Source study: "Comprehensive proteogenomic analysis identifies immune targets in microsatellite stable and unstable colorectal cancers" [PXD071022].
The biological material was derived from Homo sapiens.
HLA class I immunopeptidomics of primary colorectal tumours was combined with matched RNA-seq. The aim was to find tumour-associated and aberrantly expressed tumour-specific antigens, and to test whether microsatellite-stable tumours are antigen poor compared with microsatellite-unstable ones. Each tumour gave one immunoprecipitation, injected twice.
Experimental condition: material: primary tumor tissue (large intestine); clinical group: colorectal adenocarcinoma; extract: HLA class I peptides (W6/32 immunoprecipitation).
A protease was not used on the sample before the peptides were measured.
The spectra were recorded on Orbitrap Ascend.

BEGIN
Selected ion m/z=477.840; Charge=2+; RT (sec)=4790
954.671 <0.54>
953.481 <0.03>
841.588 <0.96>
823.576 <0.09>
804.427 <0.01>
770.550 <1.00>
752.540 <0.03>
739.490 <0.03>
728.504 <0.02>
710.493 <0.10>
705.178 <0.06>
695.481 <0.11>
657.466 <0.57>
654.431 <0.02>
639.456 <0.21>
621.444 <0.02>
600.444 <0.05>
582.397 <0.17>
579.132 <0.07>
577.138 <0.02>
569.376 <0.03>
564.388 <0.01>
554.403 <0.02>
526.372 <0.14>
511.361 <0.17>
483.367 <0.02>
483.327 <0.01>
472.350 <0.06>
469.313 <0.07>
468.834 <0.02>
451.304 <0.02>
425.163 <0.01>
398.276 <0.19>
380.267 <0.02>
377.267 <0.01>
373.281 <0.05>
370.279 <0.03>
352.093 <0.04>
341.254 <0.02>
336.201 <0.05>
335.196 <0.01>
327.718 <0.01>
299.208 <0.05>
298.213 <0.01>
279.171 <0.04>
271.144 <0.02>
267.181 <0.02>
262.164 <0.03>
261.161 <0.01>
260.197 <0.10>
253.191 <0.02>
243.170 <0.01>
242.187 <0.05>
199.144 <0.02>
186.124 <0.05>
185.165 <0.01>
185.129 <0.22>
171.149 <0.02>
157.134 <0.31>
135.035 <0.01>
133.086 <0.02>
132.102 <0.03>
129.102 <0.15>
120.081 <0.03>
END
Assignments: y1+ (132.10), y2+ (260.20), y3+ (373.28), y4+ (472.35), y5+ (600.44), y6+ (657.47), y7+ (770.55), y8+ (841.59), b2+ (185.13), b3+ (298.21), b5+ (483.33), b6+ (582.40), b7+ (695.48), b8+ (823.58), y2-H2O+ (242.19), y2-NH3+ (243.17), y7-NH3++ (377.27), b6-H2O+ (564.39), a2+ (157.13), a6+ (554.40), precursor-H2O++ (468.83), precursor+ (954.67), int GK (186.12), int IGK (299.21), int KVL (341.25), int IGKV (398.28)
Likeliest peptide: IAIGKVLKL
Probability correct: 0.99
PTMs: none; Elemental formula: C46H87N11O10; Share of listed intensity explained: 74%; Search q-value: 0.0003; Observed mass: 953.665 Da; Order taken from the database: none